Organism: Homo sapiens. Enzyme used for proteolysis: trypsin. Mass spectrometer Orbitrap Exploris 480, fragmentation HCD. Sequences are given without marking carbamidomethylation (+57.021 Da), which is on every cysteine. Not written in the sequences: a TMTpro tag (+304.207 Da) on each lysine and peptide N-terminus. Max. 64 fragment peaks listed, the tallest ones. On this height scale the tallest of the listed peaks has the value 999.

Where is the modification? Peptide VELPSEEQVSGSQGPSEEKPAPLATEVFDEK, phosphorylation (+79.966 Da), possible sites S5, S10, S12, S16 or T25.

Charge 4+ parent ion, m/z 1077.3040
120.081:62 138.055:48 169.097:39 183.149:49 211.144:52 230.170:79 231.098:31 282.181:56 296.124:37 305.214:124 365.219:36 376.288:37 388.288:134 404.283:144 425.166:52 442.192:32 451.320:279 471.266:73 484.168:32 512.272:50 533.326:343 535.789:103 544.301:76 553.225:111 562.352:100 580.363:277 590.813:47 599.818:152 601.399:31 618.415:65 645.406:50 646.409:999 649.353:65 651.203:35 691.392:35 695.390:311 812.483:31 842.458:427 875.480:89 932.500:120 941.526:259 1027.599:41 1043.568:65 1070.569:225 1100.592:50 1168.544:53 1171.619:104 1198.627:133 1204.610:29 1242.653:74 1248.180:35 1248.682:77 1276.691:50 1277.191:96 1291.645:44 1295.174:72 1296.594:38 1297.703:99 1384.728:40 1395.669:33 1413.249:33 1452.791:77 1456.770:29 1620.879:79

The site is S5, and the peptide is written VELPS(+79.97)EEQVSGSQGPSEEKPAPLATEVFDEK. A fit to b_7 at 1168.544, b_8 at 1296.594 and b_9 at 1395.669 is obtained with S5 and not with S10. Supporting ion data: b_7 at 1168.544, b_8 at 1296.594 and b_9 at 1395.669. Fit: S5, not S12. Localization to S5 is in line with b_7 at 1168.544, y_18^2 at 1276.691 and b_8 at 1296.594; localization to S16 is not.

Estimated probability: 0.99
Fragment matches:
646.409 → b_3
842.458 → y_4
533.326 → b_2
695.390 → y_3
451.320 → y_1
580.363 → y_2
941.526 → y_5
1070.569 → y_6
404.283 → b_1
1198.627 → b_8-H3PO4
305.214 → tag ion
1171.619 → y_7
535.789 → y_6^2
562.352 → y_2-H2O
1297.703 → b_9-H3PO4
1277.191 → y_18^2 isotope
875.480 → internal-PSEEK
1620.879 → y_12
1248.682 → y_17^2 isotope
1452.791 → y_10
1242.653 → y_8
471.266 → y_5^2
618.415 → a_3
120.081 → Imm-F
282.181 → internal-APL
1168.544 → b_7
211.144 → internal-LP
512.272 → internal-PLATE
1276.691 → y_18^2
183.149 → internal-LP-CO
1384.728 → b_10-H3PO4
169.097 → internal-PA
1296.594 → b_8
376.288 → a_1
651.203 → internal-PS(+79.97)EEQ
1248.180 → y_17^2
691.392 → internal-EEK
1395.669 → b_9
812.483 → b_5-H3PO4
231.098 → internal-TE
601.399 → internal-KPA